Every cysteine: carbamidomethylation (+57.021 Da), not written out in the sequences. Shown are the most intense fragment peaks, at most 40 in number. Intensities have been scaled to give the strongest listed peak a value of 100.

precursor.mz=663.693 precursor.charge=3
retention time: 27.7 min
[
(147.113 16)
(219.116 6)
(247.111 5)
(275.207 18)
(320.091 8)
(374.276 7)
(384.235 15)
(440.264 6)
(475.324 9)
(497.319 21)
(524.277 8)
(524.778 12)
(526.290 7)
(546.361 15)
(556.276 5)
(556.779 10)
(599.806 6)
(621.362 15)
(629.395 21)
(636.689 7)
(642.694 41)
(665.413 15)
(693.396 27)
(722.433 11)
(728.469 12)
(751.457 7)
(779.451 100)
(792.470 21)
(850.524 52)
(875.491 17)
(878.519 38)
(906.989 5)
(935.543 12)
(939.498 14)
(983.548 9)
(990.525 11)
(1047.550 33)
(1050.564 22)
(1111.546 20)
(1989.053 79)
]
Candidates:
* LNRLPAGGVGDM[Oxidation]VM[Oxidation]ATVKK (almost certain, 99%)
Chemical formula: C84H149N25O26S2
Intensity explained: 82%
Bond coverage: 15 of 18
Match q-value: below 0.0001
Precursor neutral mass: 1988.057 Da
Residues whose order the peaks leave open: L1-R3, P5-A6
Assigned peaks: 147.11 y1 | 219.12 M[Oxidation]V-CO internal | 247.11 M[Oxidation]V internal | 275.21 y2 | 320.09 GDM[Oxidation] internal | 374.28 y3 | 384.24 b3 | 475.32 y4 | 497.32 b4 | 524.28 y10-CH4SO++ | 546.36 y5 | 556.28 y10++ | 629.40 y6-CH4SO | 665.41 b6 | 693.40 y6 | 722.43 b7 | 728.47 y7-CH4SO | 751.46 a8 | 779.45 b8 | 792.47 y7 | 850.52 a9 | 878.52 b9 | 935.54 b10 | 939.50 y8 | 990.53 y9-CH4SO | 1047.55 y10-CH4SO | 1050.56 b11 | 1111.55 y10 | 1989.05 precursor

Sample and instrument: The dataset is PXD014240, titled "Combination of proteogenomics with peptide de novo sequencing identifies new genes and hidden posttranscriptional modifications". organism=Sordaria macrospora. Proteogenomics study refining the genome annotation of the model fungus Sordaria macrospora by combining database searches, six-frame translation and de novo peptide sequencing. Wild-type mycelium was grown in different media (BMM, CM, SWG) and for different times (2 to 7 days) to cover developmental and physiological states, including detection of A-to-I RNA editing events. Experimental condition: strain: R19027 (wild type); genotype: wild type; genome: PRJNA391581; material: mycelium; time: 7 days; medium: BMM liquid medium; method: trypsin digestion, pH 8. The protease used was trypsin.